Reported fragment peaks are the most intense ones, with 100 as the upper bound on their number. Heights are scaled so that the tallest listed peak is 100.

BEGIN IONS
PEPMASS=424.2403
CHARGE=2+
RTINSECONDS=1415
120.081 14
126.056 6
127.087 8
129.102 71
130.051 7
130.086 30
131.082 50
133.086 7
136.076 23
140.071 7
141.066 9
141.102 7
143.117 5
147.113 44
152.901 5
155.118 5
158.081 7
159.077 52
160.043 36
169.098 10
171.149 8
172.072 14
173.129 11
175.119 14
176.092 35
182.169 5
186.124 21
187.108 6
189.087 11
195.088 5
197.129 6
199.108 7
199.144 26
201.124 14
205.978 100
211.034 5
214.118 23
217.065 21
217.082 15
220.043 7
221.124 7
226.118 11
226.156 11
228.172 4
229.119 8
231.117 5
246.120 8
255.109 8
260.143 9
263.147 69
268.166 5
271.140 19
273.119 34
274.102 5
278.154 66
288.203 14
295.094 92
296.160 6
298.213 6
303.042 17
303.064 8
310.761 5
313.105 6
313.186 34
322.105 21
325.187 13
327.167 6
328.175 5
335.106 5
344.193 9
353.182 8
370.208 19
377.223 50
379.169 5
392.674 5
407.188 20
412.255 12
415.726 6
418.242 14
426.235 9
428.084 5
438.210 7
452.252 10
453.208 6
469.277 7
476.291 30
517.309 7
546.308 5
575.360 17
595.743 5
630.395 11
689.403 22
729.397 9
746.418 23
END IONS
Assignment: TGNVVVMK (99%)
Elemental formula: C36H66N10O11S | Theoretical neutral mass: 846.4633 Da | Intensity explained: 39% | Bond coverage: 7 of 7 | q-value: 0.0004 | From protein: Aldehyde dehydrogenase, mitochondrial (ALDH2, P05091) | Location: 202-209 | Cleavage: one end was not made by the enzyme
Ions assigned:
mz,ion
129.102,y1-H2O
130.086,y1-NH3
131.082,a2
141.066,b2-H2O
147.113,y1
159.077,b2
255.109,b3-H2O
260.143,y2-H2O
271.140,internal-GNV
273.119,b3
278.154,y2
298.213,internal-VVV
313.186,internal-NVV
370.208,internal-GNVV
377.223,y3
412.255,internal-NVVV
415.726,parent-NH3++
476.291,y4
575.360,y5
689.403,y6
729.397,y7-NH3
746.418,y7

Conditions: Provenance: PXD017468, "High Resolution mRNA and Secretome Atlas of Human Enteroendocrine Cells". The sample originates from Homo sapiens. Conditions of this sample: material: organoid conditioned medium; treatment: forskolin; dose: 10 µM; time: 24 h secretion after 5 days differentiation; extract: 10 kDa filtrate, endogenous peptides. Proteins were cut into peptides with trypsin. How were the spectra acquired? On Q Exactive HF, using HCD.